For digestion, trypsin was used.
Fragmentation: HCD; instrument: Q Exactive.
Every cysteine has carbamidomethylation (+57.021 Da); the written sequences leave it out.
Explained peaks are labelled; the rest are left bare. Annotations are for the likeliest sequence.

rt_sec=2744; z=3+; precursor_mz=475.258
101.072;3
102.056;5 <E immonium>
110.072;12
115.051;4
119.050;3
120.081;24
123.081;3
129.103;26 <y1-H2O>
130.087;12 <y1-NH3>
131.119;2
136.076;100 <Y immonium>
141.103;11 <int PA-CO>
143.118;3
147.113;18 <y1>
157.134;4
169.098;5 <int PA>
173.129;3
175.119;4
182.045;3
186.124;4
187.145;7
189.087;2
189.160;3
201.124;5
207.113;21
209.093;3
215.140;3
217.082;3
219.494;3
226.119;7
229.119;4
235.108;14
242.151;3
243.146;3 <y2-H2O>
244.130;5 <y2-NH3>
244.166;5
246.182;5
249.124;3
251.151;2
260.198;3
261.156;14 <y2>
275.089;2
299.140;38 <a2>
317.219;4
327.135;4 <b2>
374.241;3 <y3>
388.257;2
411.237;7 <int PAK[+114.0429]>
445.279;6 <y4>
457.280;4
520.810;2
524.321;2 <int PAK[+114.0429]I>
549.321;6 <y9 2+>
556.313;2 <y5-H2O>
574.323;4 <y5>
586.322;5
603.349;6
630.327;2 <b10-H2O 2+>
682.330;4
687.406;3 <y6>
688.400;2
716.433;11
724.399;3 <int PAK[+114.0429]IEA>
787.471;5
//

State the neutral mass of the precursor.
Take the m/z, subtract 1.00728, multiply what remains by 3, and you get 1422.752 Da.

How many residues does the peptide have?
Number of residues: 11.

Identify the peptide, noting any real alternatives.
YYPAK[+114.0429]IEAINK
Match confidence: confident, 99%
Close rivals: none in contention

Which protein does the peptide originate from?
PHD finger protein 20-like protein 1 (PHF20L1, A8MW92), residues 102 to 112.